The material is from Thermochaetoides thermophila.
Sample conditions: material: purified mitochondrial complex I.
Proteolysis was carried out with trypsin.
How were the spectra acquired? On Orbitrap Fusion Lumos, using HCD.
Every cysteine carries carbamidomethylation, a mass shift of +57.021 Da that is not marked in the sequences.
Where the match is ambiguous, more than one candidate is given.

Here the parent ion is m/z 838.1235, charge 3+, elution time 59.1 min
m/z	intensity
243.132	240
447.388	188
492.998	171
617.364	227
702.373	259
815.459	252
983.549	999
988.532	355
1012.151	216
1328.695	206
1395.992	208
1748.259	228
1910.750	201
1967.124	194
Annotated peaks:
ion	m/z
y6	702.373
y7 +I	815.459
y9 +PA	983.549
b5	617.364
b8 +LEE	988.532
int(LE)	243.132
Top hit: QVYLILEELGELEPAILENQAK
Match probability: 60%
Precursor neutral mass: 2511.349 Da